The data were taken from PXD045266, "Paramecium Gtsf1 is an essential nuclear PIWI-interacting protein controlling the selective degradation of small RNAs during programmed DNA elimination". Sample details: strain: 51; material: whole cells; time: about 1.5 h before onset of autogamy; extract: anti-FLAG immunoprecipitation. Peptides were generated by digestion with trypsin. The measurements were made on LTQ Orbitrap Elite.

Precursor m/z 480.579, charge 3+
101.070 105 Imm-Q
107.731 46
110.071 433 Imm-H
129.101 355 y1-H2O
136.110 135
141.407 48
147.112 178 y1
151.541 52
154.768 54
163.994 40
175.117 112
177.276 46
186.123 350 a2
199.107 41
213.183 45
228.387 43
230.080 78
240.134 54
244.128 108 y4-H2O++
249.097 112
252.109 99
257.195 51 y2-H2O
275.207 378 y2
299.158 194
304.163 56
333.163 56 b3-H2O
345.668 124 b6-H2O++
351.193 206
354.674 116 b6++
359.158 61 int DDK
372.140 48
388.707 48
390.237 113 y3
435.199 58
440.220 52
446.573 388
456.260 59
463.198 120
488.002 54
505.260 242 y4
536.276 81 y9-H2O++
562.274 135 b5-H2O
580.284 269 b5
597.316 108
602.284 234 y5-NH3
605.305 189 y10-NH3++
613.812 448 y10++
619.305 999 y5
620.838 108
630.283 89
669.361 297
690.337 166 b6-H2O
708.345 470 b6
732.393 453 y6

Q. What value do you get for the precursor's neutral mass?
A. 1438.715 Da, i.e. (m/z − 1.00728) × 3.

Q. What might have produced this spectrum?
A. NVHQTQINDDKK 99%

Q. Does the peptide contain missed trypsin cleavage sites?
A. The count is 1, after K11.

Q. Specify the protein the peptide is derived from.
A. Nascent polypeptide-associated complex subunit beta (POCTA_138.1.T0230364, A0A8S1TI01, Paramecium octaurelia), residues 39 to 50; it is shared, with other genes numbering 5.